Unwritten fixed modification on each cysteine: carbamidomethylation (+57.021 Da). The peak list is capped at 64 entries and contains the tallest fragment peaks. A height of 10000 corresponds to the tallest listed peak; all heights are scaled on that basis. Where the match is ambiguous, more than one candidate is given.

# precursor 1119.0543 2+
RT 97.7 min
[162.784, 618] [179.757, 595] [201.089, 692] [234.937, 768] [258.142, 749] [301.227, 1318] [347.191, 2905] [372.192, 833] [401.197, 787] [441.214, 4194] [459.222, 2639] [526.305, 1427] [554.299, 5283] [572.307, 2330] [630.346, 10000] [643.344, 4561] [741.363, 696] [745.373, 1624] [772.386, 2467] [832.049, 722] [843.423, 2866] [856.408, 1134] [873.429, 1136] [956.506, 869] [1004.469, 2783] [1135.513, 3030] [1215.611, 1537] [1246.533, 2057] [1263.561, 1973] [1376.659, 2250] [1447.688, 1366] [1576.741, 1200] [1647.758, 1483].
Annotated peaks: y3 347.191 | y6 630.346 | y7 745.373 | y8 873.429 | y9 1004.469 | y10 1135.513 | y11 1263.561 | y12 1376.659 | y13 1447.688 | y14 1576.741 | y15 1647.758 | y2-H2O 258.142 | y8-NH3 856.408 | y11-NH3 1246.533 | b3-H2O 372.192 | b4-H2O 459.222 | b5-H2O 572.307 | b6-H2O 643.344 | b7-H2O 772.386 | b8-H2O 843.423 | b9-H2O 956.506 | b11-H2O 1215.611
First choice: EFLSIAEALQMMQDPSVAEK
Est. probability: 0.90
PTMs: none
Error: +8.3 ppm
Intensity explained: 75%
Organism: Segatella baroniae
Neutral mass: 2236.094 Da

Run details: Origin (species): Segatella baroniae B14. Conditions of this sample: strain: B14; material: cells; medium: M2-B. enzyme=trypsin. How were the spectra acquired? On Q Exactive HF, using HCD.